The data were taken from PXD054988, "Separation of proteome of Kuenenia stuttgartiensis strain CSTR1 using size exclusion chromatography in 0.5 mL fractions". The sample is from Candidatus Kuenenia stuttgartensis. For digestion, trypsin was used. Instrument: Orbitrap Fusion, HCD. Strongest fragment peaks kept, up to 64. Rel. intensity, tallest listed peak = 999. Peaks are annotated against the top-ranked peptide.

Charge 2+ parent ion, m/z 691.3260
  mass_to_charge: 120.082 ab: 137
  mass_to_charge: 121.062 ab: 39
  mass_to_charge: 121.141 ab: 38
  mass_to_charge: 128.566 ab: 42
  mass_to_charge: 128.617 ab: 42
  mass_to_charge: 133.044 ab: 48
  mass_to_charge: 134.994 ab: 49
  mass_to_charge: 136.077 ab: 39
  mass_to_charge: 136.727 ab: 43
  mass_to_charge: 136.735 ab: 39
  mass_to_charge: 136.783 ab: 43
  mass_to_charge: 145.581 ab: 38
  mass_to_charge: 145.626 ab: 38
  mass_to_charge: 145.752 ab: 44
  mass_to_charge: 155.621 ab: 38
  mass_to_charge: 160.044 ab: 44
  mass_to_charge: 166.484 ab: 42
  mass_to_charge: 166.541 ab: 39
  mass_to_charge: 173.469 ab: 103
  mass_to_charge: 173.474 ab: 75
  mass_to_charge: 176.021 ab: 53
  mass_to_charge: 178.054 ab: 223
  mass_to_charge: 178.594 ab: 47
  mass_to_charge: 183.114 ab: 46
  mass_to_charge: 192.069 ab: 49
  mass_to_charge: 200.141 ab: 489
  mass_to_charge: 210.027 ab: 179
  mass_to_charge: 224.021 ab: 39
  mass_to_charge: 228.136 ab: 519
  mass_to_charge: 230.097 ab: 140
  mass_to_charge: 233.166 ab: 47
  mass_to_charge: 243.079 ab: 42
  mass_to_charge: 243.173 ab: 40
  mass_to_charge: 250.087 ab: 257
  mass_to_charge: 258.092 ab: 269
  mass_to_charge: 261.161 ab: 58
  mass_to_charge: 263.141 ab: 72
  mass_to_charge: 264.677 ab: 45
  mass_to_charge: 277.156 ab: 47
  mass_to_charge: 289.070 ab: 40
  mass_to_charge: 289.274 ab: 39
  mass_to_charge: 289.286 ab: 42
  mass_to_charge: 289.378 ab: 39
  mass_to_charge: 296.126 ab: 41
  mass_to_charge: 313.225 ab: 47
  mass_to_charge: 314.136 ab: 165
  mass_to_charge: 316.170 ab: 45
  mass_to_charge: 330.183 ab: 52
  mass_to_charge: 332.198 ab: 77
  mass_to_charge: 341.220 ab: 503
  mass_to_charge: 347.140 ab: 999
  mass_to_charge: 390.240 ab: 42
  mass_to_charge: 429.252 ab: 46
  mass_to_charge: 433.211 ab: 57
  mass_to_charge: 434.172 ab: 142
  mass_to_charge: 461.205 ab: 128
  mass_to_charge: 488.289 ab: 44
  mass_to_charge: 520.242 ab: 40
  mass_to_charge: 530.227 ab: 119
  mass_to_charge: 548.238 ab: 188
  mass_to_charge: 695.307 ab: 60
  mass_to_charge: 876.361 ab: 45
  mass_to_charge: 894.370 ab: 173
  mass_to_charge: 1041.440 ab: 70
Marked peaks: {"y2 +C(cam)A": 250.087, "y3 +P": 347.140, "y4 +S": 434.172, "y8": 894.370, "y9 +F": 1041.440, "b2 +NI": 228.136, "b3 +L": 341.220, "b4 +F": 488.289, "y8-H2O": 876.361, "a2": 200.141, "a3": 313.225, "int. PC(cam)-CO": 230.097, "int. LF-CO": 233.166, "int. PC(cam)": 258.092, "int. LF": 261.161, "int. PTD-H2O": 296.126, "int. PTD": 314.136, "int. FPTD": 461.205, "int. PTDFS": 548.238, "immonium F": 120.082, "immonium C(cam)": 133.044}
ID: NILFPTDFSPC(cam)A
Posterior probability: 99%
Chemical formula: C63H92N14O19S
Bond coverage: 6 of 11
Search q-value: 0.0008
Precursor neutral mass: 1380.637 Da
Termini: one end was not made by the enzyme